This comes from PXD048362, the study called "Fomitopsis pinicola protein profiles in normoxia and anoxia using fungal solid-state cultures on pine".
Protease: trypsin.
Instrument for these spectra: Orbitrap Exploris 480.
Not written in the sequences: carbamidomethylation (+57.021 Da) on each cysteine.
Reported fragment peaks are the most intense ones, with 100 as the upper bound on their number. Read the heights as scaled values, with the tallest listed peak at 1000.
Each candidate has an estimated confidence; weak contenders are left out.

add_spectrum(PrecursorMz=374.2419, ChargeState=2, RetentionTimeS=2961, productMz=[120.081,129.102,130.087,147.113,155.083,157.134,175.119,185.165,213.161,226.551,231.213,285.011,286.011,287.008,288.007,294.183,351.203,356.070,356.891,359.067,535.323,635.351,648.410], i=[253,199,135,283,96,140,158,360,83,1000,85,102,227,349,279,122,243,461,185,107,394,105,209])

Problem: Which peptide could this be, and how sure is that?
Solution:
* VLAIGFK (prob. 99%)

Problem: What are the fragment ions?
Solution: 120.081 is imm. F, 129.102 is y1-18, 130.087 is y1-17, 147.113 is y1, 185.165 is a2, 213.161 is b2, 294.183 is y2, 351.203 is y3, 535.323 is y5, 648.410 is y6

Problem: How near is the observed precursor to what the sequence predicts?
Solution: Calculation gives m/z 374.2418, hence an error of +0.2 ppm.

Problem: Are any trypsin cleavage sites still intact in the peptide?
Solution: No site was missed.

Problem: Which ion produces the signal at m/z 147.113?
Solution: Ion: y1. m/z: 147.113. Corresponds to the last residue (K), charge 1+.